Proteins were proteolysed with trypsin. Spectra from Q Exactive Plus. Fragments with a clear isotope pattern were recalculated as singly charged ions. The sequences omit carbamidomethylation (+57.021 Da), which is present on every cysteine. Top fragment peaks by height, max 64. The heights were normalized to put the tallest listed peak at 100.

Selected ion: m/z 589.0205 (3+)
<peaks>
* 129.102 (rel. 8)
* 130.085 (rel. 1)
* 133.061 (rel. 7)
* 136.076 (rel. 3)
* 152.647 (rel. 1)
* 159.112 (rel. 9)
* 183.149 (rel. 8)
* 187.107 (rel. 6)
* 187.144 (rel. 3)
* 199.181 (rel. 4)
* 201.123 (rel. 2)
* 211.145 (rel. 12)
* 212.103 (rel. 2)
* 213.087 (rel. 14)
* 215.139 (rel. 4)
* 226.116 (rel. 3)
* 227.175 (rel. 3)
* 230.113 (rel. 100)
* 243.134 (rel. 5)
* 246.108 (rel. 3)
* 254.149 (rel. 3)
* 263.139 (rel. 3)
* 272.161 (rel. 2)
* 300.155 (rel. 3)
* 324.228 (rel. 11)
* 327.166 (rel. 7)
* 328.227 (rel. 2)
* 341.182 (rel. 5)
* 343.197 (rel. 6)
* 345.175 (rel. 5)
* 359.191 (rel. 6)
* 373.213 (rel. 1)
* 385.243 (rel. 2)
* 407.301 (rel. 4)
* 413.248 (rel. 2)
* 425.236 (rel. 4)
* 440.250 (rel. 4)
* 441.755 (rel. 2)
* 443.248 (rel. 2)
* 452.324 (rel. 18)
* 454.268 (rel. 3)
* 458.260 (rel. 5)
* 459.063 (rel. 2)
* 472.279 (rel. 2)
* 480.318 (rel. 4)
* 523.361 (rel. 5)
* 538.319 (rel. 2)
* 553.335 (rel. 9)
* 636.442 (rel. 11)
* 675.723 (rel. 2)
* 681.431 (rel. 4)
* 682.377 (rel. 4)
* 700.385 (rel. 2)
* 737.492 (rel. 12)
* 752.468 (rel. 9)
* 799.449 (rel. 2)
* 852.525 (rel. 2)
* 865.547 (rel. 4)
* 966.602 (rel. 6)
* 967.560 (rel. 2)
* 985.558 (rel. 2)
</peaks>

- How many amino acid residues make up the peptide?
  It contains 17 residues.

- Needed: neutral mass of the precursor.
  Computed: 1764.040 Da. Method: (m/z − 1.00728) × 3.

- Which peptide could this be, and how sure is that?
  {"VSGTILEVTLAKPILPN": 0.99}

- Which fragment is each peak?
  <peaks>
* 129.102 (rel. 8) ?
* 130.085 (rel. 1) ?
* 133.061 (rel. 7) y1
* 136.076 (rel. 3) ?
* 152.647 (rel. 1) ?
* 159.112 (rel. 9) a2
* 183.149 (rel. 8) int. PI-28
* 187.107 (rel. 6) b2
* 187.144 (rel. 3) int. TI-28
* 199.181 (rel. 4) int. IL-28
* 201.123 (rel. 2) int. VT
* 211.145 (rel. 12) int. PI
* 212.103 (rel. 2) y2-18
* 213.087 (rel. 14) y2-17
* 215.139 (rel. 4) int. TI
* 226.116 (rel. 3) b3-18
* 227.175 (rel. 3) int. IL
* 230.113 (rel. 100) y2
* 243.134 (rel. 5) int. LE
* 246.108 (rel. 3) int. SGT
* 254.149 (rel. 3) int. GTI-18
* 263.139 (rel. 3) ?
* 272.161 (rel. 2) int. GTI
* 300.155 (rel. 3) ?
* 324.228 (rel. 11) int. PIL
* 327.166 (rel. 7) b4-18
* 328.227 (rel. 2) ?
* 341.182 (rel. 5) ?
* 343.197 (rel. 6) y3
* 345.175 (rel. 5) b4
* 359.191 (rel. 6) int. SGTI
* 373.213 (rel. 1) ?
* 385.243 (rel. 2) int. GTIL
* 407.301 (rel. 4) ?
* 413.248 (rel. 2) ?
* 425.236 (rel. 4) ?
* 440.250 (rel. 4) b5-18
* 441.755 (rel. 2) ?
* 443.248 (rel. 2) int. LEVT
* 452.324 (rel. 18) int. KPIL
* 454.268 (rel. 3) ?
* 458.260 (rel. 5) b5
* 459.063 (rel. 2) ?
* 472.279 (rel. 2) ?
* 480.318 (rel. 4) ?
* 523.361 (rel. 5) ?
* 538.319 (rel. 2) ?
* 553.335 (rel. 9) y5
* 636.442 (rel. 11) ?
* 675.723 (rel. 2) ?
* 681.431 (rel. 4) y6
* 682.377 (rel. 4) b7-18
* 700.385 (rel. 2) b7
* 737.492 (rel. 12) ?
* 752.468 (rel. 9) y7
* 799.449 (rel. 2) b8
* 852.525 (rel. 2) ?
* 865.547 (rel. 4) y8
* 966.602 (rel. 6) y9
* 967.560 (rel. 2) ?
* 985.558 (rel. 2) ?
</peaks>

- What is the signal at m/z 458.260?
  The ion b5 accounts for m/z 458.260: the first 5 residues (VSGTI), charge 1+.

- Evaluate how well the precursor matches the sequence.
  Theory gives m/z 589.0205; the error is then 0.0 ppm.